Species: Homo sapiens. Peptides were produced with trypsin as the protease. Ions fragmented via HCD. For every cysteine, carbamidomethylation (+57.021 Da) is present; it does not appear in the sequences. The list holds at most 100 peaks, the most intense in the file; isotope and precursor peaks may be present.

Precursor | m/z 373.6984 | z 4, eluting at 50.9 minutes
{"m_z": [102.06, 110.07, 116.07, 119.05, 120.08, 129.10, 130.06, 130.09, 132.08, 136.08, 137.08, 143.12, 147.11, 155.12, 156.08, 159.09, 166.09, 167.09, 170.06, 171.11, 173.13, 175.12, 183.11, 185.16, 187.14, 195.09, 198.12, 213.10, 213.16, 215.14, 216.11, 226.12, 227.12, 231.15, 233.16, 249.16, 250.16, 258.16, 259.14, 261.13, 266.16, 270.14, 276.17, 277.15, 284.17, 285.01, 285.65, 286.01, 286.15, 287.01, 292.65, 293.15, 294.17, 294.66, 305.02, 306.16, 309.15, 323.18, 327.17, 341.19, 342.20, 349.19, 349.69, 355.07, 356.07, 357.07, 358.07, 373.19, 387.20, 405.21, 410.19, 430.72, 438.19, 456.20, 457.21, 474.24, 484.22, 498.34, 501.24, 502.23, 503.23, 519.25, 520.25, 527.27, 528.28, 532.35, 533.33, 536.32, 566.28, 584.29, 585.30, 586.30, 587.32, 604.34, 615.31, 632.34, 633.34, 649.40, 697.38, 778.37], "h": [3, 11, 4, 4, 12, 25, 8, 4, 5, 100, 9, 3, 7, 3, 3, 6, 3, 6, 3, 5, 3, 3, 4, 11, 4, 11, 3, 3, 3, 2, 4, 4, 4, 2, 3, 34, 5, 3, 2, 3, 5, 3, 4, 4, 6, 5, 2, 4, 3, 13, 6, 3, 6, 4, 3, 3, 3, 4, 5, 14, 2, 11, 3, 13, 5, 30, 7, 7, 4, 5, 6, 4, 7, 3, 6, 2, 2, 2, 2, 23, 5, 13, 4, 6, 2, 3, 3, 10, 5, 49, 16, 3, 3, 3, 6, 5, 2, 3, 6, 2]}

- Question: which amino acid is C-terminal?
  Lysine, written K.

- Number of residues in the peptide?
  It contains 12 residues.

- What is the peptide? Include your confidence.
  KFENIYIGWGHK - 0.99

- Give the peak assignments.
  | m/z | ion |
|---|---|
| 102.06 | imm(E) |
| 110.07 | imm(H) |
| 120.08 | imm(F) |
| 129.10 | y1-H2O |
| 130.09 | y1-NH3 |
| 136.08 | imm(Y) |
| 137.08 | imm(Y) iso1 |
| 143.12 | int. IG-CO |
| 147.11 | y1 |
| 159.09 | imm(W) |
| 167.09 | int. GH-CO |
| 171.11 | int. IG |
| 195.09 | int. GH |
| 249.16 | int. IY-CO |
| 250.16 | int. IY-CO iso1 |
| 258.16 | b2-H2O |
| 259.14 | b2-NH3 |
| 266.16 | y2-H2O |
| 276.17 | b2 |
| 277.15 | int. IY |
| 284.17 | y2 |
| 292.65 | y5++ |
| 293.15 | y5++ iso1 |
| 323.18 | y3-H2O |
| 341.19 | y3 |
| 342.20 | y3 iso1 |
| 349.19 | y6++ |
| 349.69 | y6++ iso1 |
| 387.20 | b3-H2O |
| 405.21 | b3 |
| 430.72 | y7++ |
| 438.19 | int. GWGH |
| 501.24 | b4-H2O |
| 502.23 | b4-NH3 |
| 503.23 | b4-NH3 iso1 |
| 519.25 | b4 |
| 520.25 | int. YIGW |
| 527.27 | y4 |
| 528.28 | y4 iso1 |
| 584.29 | y5 |
| 585.30 | y5 iso1 |
| 586.30 | y5 iso2 |
| 604.34 | a5 |
| 615.31 | b5-NH3 |
| 632.34 | b5 |
| 633.34 | b5 iso1 |
| 697.38 | y6 |
| 778.37 | b6-NH3 |